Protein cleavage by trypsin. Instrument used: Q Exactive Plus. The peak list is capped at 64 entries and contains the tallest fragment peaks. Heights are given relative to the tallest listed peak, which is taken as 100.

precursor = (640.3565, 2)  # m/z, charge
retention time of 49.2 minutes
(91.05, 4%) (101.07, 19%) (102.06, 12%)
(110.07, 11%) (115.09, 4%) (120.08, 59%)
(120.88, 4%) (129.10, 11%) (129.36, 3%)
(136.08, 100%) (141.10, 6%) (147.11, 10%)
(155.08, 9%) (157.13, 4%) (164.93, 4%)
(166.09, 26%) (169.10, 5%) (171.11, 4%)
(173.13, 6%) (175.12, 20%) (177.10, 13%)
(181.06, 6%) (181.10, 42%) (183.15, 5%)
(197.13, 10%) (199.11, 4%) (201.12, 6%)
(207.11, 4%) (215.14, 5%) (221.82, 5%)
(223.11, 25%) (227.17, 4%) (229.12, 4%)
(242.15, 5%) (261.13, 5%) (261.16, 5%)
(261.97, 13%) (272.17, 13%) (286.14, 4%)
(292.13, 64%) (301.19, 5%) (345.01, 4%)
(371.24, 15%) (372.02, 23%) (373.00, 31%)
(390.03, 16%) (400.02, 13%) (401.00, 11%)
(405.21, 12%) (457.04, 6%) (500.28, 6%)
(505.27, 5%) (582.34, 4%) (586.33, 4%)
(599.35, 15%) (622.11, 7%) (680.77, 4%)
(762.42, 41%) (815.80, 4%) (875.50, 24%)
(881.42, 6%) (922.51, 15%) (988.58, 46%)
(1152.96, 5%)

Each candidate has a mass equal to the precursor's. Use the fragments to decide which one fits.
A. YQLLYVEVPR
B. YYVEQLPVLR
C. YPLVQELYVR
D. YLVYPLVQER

A. Matching b and y ions: 10 for A, 1 for B, 2 for C and 1 for D.

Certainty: secure, 99%
Peak assignments:
Y immonium: 136.08
b2: 292.13
y8: 988.58
y6: 762.42
y7: 875.50
y1: 175.12
Q immonium: 101.07
y5: 599.35
y3: 371.24
y2: 272.17
b3: 405.21
E immonium: 102.06
int(VP): 197.13
y4: 500.28
int(VE-28): 201.12
int(QL): 242.15
int(LYVE): 505.27
int(VE): 229.12
int(LL): 227.17